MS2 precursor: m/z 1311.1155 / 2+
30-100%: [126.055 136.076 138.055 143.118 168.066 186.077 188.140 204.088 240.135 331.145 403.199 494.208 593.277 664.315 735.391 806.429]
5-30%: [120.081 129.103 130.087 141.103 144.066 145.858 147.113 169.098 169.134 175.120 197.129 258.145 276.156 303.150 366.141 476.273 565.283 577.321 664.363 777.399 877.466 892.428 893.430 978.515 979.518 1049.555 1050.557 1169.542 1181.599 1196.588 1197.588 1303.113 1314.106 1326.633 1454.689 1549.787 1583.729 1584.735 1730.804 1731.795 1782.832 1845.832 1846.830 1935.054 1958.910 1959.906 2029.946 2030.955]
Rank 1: LC(cam)YVALDFEQEM(ox)QTAAASTSLEK 90%
Modified residues: carbamidomethylation on C2 and oxidation on M12
Calculated mass: 2620.2037 Da
Error: +4.9 ppm
Explained intensity: 19%
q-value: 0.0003
Source protein: Actin, muscle-type A2 (P07837)
Residues: 217-239
Order not fixed by the main ion series: L1-Q13, A17-S18, S20-L21
Ion assignments: 147.113 is y1, 276.156 is y2, 476.273 is y4, 577.321 is y5, 735.391 is y7, 806.429 is y8, 877.466 is y9, 978.515 is y10, 129.103 is y1-H2O, 130.087 is y1-NH3, 258.145 is y2-H2O, 120.081 is F immonium, 136.076 is Y immonium, 979.518 is y10 isotope

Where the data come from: The material is from Bombyx mori. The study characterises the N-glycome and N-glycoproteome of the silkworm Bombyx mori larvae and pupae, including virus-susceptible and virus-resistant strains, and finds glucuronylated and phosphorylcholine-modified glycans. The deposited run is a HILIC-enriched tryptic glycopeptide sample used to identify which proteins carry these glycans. Recorded for this sample: extract: HILIC glycopeptide enrichment, trypsin in-solution digest. Protease used: trypsin. Instrument: Q Exactive HF; fragmentation: HCD.